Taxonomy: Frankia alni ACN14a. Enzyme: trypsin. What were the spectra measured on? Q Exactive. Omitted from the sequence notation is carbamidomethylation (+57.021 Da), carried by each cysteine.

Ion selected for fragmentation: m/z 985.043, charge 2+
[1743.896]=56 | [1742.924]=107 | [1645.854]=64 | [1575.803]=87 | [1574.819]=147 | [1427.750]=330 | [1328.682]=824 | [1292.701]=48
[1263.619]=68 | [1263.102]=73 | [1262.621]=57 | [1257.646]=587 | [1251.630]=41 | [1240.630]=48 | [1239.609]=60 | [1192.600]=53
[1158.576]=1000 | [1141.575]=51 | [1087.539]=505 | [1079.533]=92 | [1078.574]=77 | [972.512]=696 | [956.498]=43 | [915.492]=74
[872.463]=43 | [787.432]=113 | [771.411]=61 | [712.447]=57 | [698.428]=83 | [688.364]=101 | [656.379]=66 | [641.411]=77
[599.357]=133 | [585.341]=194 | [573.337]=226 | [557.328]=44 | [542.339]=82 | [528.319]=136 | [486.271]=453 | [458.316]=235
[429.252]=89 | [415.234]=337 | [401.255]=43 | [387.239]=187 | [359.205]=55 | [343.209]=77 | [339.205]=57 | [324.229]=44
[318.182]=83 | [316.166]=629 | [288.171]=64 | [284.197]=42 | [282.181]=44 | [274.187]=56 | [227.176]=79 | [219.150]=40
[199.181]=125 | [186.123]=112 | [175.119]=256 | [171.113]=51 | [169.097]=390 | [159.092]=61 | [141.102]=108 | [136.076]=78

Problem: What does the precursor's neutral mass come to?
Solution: 1968.071 Da [(m/z − 1.00728) × 2].

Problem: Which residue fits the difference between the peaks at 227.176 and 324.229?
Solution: The peaks are 97.053 apart, matching proline (P) with residue mass 97.053.

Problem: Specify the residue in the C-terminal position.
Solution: Arginine (R).

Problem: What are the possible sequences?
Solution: LLPAFVAVADGQVDDALVR
Confidence: firm

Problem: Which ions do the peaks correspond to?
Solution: 141.102 int PA-CO, 169.097 int PA, 171.113 int VA, 175.119 y1, 199.181 a2, 227.176 b2, 274.187 y2, 282.181 int LPA, 284.197 int ALV, 316.166 int PAF, 318.182 int AFV, 324.229 b3, 415.234 int PAFV, 429.252 int LPAF, 486.271 int PAFVA, 542.339 b5, 573.337 y5, 585.341 int PAFVAV, 688.364 y6, 712.447 b7, 787.432 y7, 915.492 y8, 972.512 y9, 1087.539 y10, 1158.576 y11, 1240.630 y12-NH3, 1257.646 y12, 1328.682 y13, 1427.750 y14, 1574.819 y15, 1645.854 y16, 1742.924 y17

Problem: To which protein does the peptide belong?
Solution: Multifunctional fusion protein (glyQS, Q0RP65), residues 603 to 621.

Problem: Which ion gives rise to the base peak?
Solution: At m/z 1158.576 the ion is y11, which denotes the last 11 residues (ADGQVDDALVR), charge 1+.